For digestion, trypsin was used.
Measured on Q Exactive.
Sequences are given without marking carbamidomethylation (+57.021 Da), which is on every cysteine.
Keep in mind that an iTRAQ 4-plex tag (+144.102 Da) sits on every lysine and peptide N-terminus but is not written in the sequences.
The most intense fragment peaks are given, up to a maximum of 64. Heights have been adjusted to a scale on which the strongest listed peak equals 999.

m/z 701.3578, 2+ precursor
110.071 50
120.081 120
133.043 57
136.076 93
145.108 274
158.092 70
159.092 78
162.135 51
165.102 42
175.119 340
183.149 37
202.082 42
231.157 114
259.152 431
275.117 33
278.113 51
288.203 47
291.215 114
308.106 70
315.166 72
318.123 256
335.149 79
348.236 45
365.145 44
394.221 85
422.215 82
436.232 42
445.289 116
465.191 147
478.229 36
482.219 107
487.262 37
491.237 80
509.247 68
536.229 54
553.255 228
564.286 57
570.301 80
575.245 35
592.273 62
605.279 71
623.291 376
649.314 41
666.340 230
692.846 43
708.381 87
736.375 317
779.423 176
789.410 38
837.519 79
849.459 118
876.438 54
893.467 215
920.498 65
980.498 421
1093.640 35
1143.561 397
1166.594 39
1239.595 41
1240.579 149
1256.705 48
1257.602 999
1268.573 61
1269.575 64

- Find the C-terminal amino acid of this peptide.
  R, that is, arginine.

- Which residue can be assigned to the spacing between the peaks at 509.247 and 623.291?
  Between the peaks lies a gap of 114.044, matching asparagine (N), for which the residue mass is 114.043.

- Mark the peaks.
  175.119 y1 | 335.149 y2 | 482.219 y3 | 553.255 y4 | 666.340 y5 | 779.423 y6 | 893.467 y7 | 980.498 y8 | 1143.561 y9 | 259.152 b1 | 422.215 b2 | 509.247 b3 | 623.291 b4 | 736.375 b5 | 849.459 b6 | 920.498 b7 | 158.092 y1-NH3 | 318.123 y2-NH3 | 465.191 y3-NH3 | 536.229 y4-NH3 | 649.314 y5-NH3 | 876.438 y7-NH3 | 491.237 b3-H2O | 605.279 b4-H2O | 231.157 a1 | 394.221 a2 | 708.381 a5 | 692.846 prec-NH3^2 | 202.082 int SN | 308.106 int FC | 315.166 int SNL | 365.145 int YSN | 478.229 int YSNL | 120.081 imm. F | 133.043 imm. C(cam) | 136.076 imm. Y | 145.108 whole tag

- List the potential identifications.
  NYSNLLAFCR
How sure: 0.99

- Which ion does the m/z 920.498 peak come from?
  m/z 920.498 is labelled b7, which refers to the first 7 residues (NYSNLLA), charge 1+.

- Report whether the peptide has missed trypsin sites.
  No missed cleavages.

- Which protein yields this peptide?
  Metaxin-2 (Mtx2, O88441), residues 238 to 247.